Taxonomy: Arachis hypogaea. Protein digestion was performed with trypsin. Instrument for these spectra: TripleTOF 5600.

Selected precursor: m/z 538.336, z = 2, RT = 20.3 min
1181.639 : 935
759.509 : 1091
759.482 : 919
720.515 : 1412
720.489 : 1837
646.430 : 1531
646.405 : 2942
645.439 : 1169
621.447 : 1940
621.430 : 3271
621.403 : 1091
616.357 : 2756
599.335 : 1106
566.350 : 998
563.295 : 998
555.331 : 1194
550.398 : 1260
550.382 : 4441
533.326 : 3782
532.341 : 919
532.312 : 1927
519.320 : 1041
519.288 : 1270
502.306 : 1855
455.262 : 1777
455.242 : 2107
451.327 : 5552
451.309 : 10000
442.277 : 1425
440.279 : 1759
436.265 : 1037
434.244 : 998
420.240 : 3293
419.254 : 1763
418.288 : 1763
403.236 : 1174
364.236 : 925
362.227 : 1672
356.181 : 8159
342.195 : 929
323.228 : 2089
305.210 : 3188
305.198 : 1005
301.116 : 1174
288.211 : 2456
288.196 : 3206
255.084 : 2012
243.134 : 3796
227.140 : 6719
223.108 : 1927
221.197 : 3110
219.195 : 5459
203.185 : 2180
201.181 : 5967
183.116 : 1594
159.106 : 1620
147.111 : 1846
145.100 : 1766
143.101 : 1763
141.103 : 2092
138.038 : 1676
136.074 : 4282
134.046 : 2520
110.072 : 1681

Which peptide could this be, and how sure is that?
[Acetyl]-ALEVAVK[iTRAQ8plex], 0.95

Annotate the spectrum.
227.140: b2+, 305.210: tag ion, 356.181: b3+, 451.327: y1+, 455.242: b4+, 550.382: y2+, 621.430: y3+, 720.489: y4+

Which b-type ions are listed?
b2, b3 and b4.

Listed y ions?
y1, y2, y3 and y4.

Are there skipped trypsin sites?
There are none.

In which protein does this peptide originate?
Glutathione S-transferase (Ahy_B09g099553, A0A444XU46), residues 2 to 8 (shared; other genes: 2).